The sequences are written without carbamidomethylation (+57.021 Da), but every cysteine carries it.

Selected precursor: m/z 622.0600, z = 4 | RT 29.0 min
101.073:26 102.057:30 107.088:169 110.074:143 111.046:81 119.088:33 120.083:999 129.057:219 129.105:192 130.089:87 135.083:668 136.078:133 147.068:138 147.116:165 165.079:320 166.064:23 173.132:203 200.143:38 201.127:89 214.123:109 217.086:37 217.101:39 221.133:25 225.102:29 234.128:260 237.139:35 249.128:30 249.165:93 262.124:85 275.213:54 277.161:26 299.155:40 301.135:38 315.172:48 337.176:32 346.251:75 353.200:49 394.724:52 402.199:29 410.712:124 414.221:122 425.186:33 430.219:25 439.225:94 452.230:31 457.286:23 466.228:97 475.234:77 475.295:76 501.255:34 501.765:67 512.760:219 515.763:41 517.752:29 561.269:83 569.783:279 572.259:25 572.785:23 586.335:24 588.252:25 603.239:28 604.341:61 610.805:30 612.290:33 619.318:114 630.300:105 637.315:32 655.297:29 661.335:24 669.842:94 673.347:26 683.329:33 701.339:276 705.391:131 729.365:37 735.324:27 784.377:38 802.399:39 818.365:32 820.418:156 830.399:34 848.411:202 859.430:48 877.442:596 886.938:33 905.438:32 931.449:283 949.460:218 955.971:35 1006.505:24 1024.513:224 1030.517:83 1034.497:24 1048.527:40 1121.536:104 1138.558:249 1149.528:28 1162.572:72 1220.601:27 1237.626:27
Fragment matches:
mz,ion
147.12,y1 +K
275.21,y2 +K
346.25,y3 +A
475.30,y4 +E
604.34,y5 +E
705.39,y6 +T
353.20,y6^2+
820.42,y7 +D
410.71,y7^2+
877.44,y8 +G
439.23,y8^2+
1024.51,y9 +F
512.76,y9^2+
1138.56,y10 +N
569.78,y10^2+
1237.63,y11 +V
619.32,y11^2+
669.84,y12^2+ +T
886.94,y16^2+
637.32,y17^3+ +H
729.37,y19^3+ +LY
129.11,y1-H2O
130.09,y1-NH3
457.29,y4-H2O
586.34,y5-H2O
402.20,y7-NH3^2+
859.43,y8-H2O
430.22,y8-H2O^2+
1006.51,y9-H2O
1121.54,y10-NH3
561.27,y10-NH3^2+
1220.60,y11-NH3
610.81,y11-NH3^2+
661.34,y12-NH3^2+
173.13,TV-CO internal
200.14,AK internal
201.13,TV internal
214.12,VN internal
217.09,SE internal
221.13,FT-CO internal
225.10,HS internal
234.13,NF-CO internal
249.13,FT internal
249.17,LY-CO internal
262.12,NF internal
277.16,LY internal
301.14,YH internal
315.17,TVN internal
414.22,LYH internal
425.19,HSEA internal
501.26,LYHS internal
102.06,immonium E
110.07,immonium H
120.08,immonium F
136.08,immonium Y
Top candidate: (+43.01)-KKLYHSEAFTVNFGDTEEAKK
Confidence in the match: very strong
Not ruled out: none close
Mods: carbamylation on the N-terminus; Chemical formula: C111H169N29O36; Theoretical neutral mass: 2484.2285 Da; Intensity explained: 61%; Backbone bonds with an ion: 15 of 20; Source protein: Alpha-1-antitrypsin (SERPINA1, P01009); Protein positions: 159-179; Species: Homo sapiens; Measured neutral mass: 2484.211 Da

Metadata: The sample originates from Homo sapiens. Sample conditions: material: blood plasma; clinical group: obesity; extract: undepleted plasma digest. Fragmentation was carried out by HCD.